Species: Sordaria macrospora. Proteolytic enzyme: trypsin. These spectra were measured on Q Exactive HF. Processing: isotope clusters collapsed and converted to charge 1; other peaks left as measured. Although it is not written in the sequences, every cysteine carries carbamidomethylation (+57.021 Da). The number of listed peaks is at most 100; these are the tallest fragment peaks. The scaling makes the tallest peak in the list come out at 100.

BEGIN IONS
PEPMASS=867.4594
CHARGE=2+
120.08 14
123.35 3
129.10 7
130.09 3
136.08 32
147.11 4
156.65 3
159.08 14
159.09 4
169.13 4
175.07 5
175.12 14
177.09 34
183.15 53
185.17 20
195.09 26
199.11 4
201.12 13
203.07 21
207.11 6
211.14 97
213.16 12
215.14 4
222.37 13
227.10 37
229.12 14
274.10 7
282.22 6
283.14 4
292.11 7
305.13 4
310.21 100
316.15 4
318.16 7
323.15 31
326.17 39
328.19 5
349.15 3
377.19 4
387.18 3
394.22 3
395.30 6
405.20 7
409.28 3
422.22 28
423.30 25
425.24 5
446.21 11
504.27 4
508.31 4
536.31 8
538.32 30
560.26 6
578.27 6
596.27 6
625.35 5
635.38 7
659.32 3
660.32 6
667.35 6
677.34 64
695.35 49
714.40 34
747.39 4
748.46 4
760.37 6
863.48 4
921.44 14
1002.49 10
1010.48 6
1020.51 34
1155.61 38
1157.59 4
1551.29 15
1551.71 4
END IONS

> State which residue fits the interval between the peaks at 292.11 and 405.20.
The gap equals 113.09 and corresponds to leucine or isoleucine (L/I), which has a residue mass of 113.08.

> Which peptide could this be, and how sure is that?
GHQVSSVPEVPLVIDSA 99%

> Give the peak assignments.
177.09 = y2, 292.11 = y3, 405.20 = y4, 504.27 = y5, 714.40 = y7, 195.09 = b2, 323.15 = b3, 422.22 = b4, 695.35 = b7, 921.44 = b9, 1020.51 = b10, 159.08 = y2-H2O, 274.10 = y3-H2O, 578.27 = b6-H2O, 677.34 = b7-H2O, 1002.49 = b10-H2O, 394.22 = a4, 667.35 = a7, 310.21 = int VPL, 326.17 = int VPE, 328.19 = int VID, 409.28 = int VPLV, 423.30 = int PLVI, 425.24 = int VPEV, 536.31 = int PEVPL, 538.32 = int PLVID, 625.35 = int PLVIDS, 635.38 = int PEVPLV

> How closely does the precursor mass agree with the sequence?
The deviation from the calculated m/z of 867.4571 is +2.7 ppm.

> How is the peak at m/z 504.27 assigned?
That's y5 at m/z 504.27, in other words the last 5 residues (VIDSA), charge 1+.

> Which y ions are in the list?
y2, y3, y4, y5 and y7.

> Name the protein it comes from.
Large ribosomal subunit protein uL4 C-terminal domain-containing protein (SMACR_02606, A0A8S9A057), residues 140 to 156.